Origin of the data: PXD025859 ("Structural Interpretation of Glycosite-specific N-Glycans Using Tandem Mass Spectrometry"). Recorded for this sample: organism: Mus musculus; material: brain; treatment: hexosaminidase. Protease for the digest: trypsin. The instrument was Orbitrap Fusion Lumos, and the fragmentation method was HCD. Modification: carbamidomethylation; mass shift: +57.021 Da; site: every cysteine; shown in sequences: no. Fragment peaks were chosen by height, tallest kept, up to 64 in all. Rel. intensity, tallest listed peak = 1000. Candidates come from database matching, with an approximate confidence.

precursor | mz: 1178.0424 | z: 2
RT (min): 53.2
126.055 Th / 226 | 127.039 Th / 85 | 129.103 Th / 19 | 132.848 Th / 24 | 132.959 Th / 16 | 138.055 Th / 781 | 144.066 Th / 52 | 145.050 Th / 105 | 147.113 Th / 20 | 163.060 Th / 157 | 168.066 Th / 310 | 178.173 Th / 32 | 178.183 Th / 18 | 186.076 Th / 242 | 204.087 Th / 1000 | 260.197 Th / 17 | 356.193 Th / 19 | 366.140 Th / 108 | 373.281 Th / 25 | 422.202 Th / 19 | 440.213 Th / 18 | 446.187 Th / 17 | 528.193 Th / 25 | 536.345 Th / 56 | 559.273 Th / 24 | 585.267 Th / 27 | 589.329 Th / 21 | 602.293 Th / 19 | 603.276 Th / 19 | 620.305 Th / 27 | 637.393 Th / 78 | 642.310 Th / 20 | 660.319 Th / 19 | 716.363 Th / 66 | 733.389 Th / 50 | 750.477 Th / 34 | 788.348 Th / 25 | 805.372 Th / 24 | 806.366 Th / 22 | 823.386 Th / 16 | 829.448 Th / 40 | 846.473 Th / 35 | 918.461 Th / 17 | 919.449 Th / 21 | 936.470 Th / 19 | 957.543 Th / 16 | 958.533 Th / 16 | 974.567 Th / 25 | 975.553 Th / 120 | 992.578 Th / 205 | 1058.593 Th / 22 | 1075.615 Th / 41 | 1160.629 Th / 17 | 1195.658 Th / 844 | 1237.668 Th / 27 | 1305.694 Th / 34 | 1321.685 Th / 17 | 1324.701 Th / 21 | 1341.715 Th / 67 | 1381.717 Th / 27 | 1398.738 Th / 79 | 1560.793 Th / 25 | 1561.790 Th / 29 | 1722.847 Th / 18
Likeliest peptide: QNITYLLK plus an N-glycan near 1362 Da; its composition is open
Match confidence: high, 90%
Observed mass: 2354.070 Da
Matched peaks:
m/z 129.103: y1-H2O
m/z 138.055: ox HexNAc fragment
m/z 144.066: ox HexNAc fragment
m/z 147.113: y1
m/z 168.066: ox HexNAc-2H2O
m/z 186.076: ox HexNAc-H2O
m/z 204.087: ox HexNAc
m/z 260.197: y2
m/z 356.193: b3
m/z 366.140: ox HexHexNAc
m/z 373.281: y3
m/z 440.213: b4-NH3
m/z 528.193: ox Hex2HexNAc
m/z 536.345: y4
m/z 602.293: b5-H2O
m/z 603.276: b5-NH3
m/z 620.305: b5
m/z 637.393: y5
m/z 716.363: b6-NH3
m/z 733.389: b6
m/z 750.477: y6
m/z 829.448: b7-NH3
m/z 846.473: b7
m/z 992.578: Y0
m/z 1195.658: Y1
m/z 1341.715: Y1+Fuc
m/z 1398.738: Y2
m/z 1560.793: Y3
m/z 1561.790: Y3 isotope
m/z 1722.847: Y4